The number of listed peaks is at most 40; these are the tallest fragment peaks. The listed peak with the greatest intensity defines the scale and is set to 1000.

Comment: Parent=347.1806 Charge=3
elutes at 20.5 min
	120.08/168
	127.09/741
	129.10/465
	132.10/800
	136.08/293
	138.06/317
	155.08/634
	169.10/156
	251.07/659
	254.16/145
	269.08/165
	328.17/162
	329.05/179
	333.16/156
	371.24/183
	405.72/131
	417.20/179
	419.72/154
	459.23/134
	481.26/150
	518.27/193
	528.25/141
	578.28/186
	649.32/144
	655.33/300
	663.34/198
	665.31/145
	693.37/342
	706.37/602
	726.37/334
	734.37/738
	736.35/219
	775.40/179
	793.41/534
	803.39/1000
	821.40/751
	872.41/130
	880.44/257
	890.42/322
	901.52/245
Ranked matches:
1) GPAHGRSASSL | 0.99
Modifications: none; Formula: C42H70N16O15; Matched intensity: 50%; Bond coverage: 5 of 10; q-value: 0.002; Organism: Homo sapiens; Measured neutral mass: 1038.520 Da; Stretches of unproven order: G1-P2, A3-S7
What each peak is: a2 127.09, y1 132.10, b2 155.08, internal-PA 169.10, b7 663.34, a8 706.37, b8 734.37, a9 793.41, b9-18 803.39, b9 821.40, b10-18 890.42

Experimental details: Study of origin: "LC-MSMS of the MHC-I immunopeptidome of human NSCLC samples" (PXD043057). Species of origin: Homo sapiens. The sample: material: lung tumor tissue; clinical group: non-small cell lung carcinoma; extract: MHC class I immunoprecipitation (W6/32), eluted peptides. Protease digestion: not performed. Which instrument? orbitrap.